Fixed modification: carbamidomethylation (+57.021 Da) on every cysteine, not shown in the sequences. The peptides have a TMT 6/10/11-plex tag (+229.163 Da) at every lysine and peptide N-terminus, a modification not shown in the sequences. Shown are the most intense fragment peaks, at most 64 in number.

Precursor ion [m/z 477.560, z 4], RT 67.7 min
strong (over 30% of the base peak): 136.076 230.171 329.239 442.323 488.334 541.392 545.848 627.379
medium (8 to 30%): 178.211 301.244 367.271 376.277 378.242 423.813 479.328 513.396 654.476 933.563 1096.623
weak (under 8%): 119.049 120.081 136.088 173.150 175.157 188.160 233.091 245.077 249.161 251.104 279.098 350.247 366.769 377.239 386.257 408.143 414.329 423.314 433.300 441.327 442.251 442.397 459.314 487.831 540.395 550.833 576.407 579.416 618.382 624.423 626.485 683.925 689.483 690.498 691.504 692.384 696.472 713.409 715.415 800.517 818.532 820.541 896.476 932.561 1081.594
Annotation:
m/z 136.076: immonium Y
m/z 230.171: whole tag
m/z 245.077: internal-DE
m/z 251.104: internal-YD-CO
m/z 279.098: internal-YD
m/z 301.244: a1+
m/z 329.239: b1+
m/z 367.271: y2++
m/z 376.277: y1+
m/z 408.143: internal-YDE
m/z 414.329: a2+
m/z 423.813: y3++
m/z 442.323: b2+
m/z 479.328: y4-H2O++
m/z 488.334: y4++
m/z 513.396: a3+
m/z 541.392: b3+
m/z 545.848: y5++
m/z 626.485: a4+
m/z 627.379: y6++
m/z 654.476: b4+
m/z 683.925: y7++
m/z 715.415: internal-DEIK
m/z 932.561: b6+
Candidate peptides:
1. VLVLYDEIKK (0.99)
Molecular formula: C82[13C]12H158N15[15N]3O22; Monoisotopic mass: 1906.2112 Da; Share of listed intensity explained: 80%; Cleavages seen: 9 of 9; Residues whose order the peaks leave open: none

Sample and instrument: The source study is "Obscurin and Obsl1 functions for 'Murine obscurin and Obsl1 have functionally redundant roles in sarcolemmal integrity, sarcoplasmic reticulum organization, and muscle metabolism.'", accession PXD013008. Species of origin: Mus musculus. Proteolysis: trypsin. The instrument in this experiment was LTQ Orbitrap Elite; ions were fragmented by HCD.